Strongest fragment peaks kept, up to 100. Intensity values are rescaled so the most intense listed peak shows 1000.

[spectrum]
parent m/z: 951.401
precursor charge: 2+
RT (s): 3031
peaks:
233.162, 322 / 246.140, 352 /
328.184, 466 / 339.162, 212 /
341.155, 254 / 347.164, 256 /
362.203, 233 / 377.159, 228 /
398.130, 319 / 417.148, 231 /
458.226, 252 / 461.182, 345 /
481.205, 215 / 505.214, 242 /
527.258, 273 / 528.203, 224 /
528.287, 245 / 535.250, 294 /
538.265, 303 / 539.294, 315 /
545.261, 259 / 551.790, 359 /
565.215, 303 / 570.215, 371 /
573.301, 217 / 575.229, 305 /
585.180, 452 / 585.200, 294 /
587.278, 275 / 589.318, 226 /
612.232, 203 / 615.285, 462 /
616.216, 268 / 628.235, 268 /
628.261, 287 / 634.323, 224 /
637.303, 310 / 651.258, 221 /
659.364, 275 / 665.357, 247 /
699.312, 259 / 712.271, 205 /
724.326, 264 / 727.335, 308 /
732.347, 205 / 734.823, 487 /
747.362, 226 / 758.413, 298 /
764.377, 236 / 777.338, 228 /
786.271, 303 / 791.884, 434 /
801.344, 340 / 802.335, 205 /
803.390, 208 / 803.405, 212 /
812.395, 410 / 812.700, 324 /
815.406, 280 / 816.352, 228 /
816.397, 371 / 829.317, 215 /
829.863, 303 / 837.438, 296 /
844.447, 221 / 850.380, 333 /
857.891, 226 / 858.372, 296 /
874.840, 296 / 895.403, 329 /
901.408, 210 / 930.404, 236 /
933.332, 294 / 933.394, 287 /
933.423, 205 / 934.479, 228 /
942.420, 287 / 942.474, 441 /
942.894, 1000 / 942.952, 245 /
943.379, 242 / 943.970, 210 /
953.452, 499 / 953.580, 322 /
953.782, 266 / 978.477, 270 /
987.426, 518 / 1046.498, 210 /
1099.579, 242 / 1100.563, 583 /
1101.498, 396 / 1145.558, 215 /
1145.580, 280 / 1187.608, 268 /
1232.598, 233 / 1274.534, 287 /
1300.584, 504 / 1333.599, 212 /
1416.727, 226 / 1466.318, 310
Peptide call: GEDNWAELMEVNHDDK (confidence 90%)
Modifications: none; Bonds covered: 7 of 15; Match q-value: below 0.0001; Species: Homo sapiens; Residues the ladder does not order: G1-E2, D3-W5, E7-L8, M9-E10, N12-H13, D14-K16
Explained peaks:
y3	377.16
y5	628.26
y6	727.34
y8	987.43
y10++	615.29
y11	1300.58
y14++	858.37
b11	1274.53
y12-H2O++	734.82
b4-H2O	398.13
b5-NH3	585.20
prec-NH3++	942.89

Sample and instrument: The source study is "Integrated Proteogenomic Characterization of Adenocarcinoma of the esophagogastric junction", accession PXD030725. Taxon: Homo sapiens. Sample conditions: material: esophagogastric junction tissue. Digestion: trypsin. Instrument | autoflex.